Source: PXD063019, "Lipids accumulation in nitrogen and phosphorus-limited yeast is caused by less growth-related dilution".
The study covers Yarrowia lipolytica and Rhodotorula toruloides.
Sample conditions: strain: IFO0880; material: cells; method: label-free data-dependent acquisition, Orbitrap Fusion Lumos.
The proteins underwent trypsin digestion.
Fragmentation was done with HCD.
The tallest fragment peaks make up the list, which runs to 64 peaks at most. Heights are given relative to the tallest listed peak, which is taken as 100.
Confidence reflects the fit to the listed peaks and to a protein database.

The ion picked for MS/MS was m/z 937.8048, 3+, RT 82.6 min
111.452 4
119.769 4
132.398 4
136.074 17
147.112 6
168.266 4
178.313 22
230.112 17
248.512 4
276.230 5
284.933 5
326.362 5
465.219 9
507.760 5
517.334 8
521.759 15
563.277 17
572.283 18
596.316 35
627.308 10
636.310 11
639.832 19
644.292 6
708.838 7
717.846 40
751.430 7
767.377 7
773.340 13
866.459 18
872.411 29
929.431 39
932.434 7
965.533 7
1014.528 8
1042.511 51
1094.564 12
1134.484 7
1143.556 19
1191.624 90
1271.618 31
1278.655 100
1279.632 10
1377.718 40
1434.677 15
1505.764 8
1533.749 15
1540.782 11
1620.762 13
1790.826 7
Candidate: RAATEDEVGITQYVSPEVDSFSGIIK (confidence 99%)
Modified residues: none; Formula: C123H195N31O44; Order taken from the database: R1-D6, S20-F21, S22-I25
What each peak is: 1278.655 (y12); 1191.624 (y11); 1042.511 (b10); 717.846 (b13++); 1377.718 (y13); 929.431 (b9); 596.316 (y11++); 1271.618 (b12); 872.411 (b8); 639.832 (y12++); 1143.556 (b11); 572.283 (b11++); 866.459 (y8); 230.112 (int(TQ)); 563.277 (b11-H2O++); 136.074 (Imm-Y); 1533.749 (b14); 1434.677 (b13); 521.759 (b10++); 1620.762 (b15); 773.340 (b7); 1094.564 (y10); 1540.782 (y14); 636.310 (b12++); 627.308 (b12-H2O++); 465.219 (b9++); 517.334 (y5); 751.430 (y7); 767.377 (b14++); 965.533 (y9); 708.838 (b13-H2O++); 644.292 (b6); 147.112 (y1)